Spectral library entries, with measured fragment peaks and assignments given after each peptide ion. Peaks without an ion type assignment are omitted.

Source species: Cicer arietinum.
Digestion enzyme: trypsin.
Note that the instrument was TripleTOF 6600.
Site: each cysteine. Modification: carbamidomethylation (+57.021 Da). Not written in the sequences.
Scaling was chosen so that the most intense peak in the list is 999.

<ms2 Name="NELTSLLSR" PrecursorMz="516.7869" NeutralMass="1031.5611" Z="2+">
<msms>
<pt mz="158.094" intensity="58" label="y(1)-NH3"/>
<pt mz="216.098" intensity="145" label="a(2)"/>
<pt mz="226.083" intensity="174" label="b(2)-H2O"/>
<pt mz="244.093" intensity="480" label="b(2)"/>
<pt mz="262.156" intensity="87" label="y(2)"/>
<pt mz="357.180" intensity="236" label="b(3)"/>
<pt mz="375.235" intensity="58" label="y(3)"/>
<pt mz="488.319" intensity="87" label="y(4)"/>
<pt mz="575.353" intensity="382" label="y(5)"/>
<pt mz="658.381" intensity="89" label="y(6)-H2O"/>
<pt mz="676.395" intensity="999" label="y(6)"/>
<pt mz="771.464" intensity="116" label="y(7)-H2O"/>
<pt mz="789.485" intensity="953" label="y(7)"/>
</msms>
</ms2>
Reliability: very high

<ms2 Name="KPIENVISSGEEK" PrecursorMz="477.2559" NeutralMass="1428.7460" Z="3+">
<msms>
<pt mz="129.102" intensity="20" label="y(1)-H2O"/>
<pt mz="201.123" intensity="10" label="internal-IS"/>
<pt mz="258.145" intensity="28" label="y(2)-H2O"/>
<pt mz="276.155" intensity="37" label="y(2)"/>
<pt mz="339.239" intensity="15" label="b(3)"/>
<pt mz="340.188" intensity="10" label="internal-PIE"/>
<pt mz="361.135" intensity="13" label="internal-SSGE"/>
<pt mz="454.228" intensity="14" label="internal-PIEN"/>
<pt mz="462.219" intensity="77" label="y(4)"/>
<pt mz="468.282" intensity="22" label="b(4)"/>
<pt mz="549.251" intensity="118" label="y(5)"/>
<pt mz="553.297" intensity="24" label="internal-PIENV"/>
<pt mz="565.298" intensity="44" label="b(5)-NH3"/>
<pt mz="582.324" intensity="250" label="b(5)"/>
<pt mz="618.271" intensity="38" label="y(6)-H2O"/>
<pt mz="636.284" intensity="999" label="y(6)"/>
<pt mz="653.396" intensity="83" label="a(6)"/>
<pt mz="663.381" intensity="18" label="b(6)-H2O"/>
<pt mz="664.367" intensity="48" label="b(6)-NH3"/>
<pt mz="681.393" intensity="909" label="b(6)"/>
<pt mz="731.355" intensity="12" label="y(7)-H2O"/>
<pt mz="749.367" intensity="212" label="y(7)"/>
<pt mz="794.474" intensity="66" label="b(7)"/>
<pt mz="881.507" intensity="11" label="b(8)"/>
</msms>
</ms2>
Reliability: very high

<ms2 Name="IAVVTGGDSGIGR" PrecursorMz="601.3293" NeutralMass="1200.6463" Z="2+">
<msms>
<pt mz="157.135" intensity="28" label="a(2)"/>
<pt mz="175.121" intensity="28" label="y(1)"/>
<pt mz="185.129" intensity="453" label="b(2)"/>
<pt mz="270.183" intensity="56" label="internal-AVV"/>
<pt mz="284.198" intensity="266" label="b(3)"/>
<pt mz="355.270" intensity="56" label="a(4)"/>
<pt mz="383.265" intensity="70" label="b(4)"/>
<pt mz="402.242" intensity="28" label="y(4)"/>
<pt mz="489.276" intensity="153" label="y(5)"/>
<pt mz="500.268" intensity="28" label="y(11)-H2O(2+)"/>
<pt mz="509.266" intensity="28" label="y(11)(2+)"/>
<pt mz="661.332" intensity="70" label="y(7)"/>
<pt mz="718.350" intensity="488" label="y(8)"/>
<pt mz="819.399" intensity="999" label="y(9)"/>
<pt mz="918.469" intensity="520" label="y(10)"/>
<pt mz="1000.489" intensity="28" label="y(11)-NH3"/>
<pt mz="1017.531" intensity="153" label="y(11)"/>
<pt mz="1088.571" intensity="70" label="y(12)"/>
</msms>
</ms2>
Reliability: very high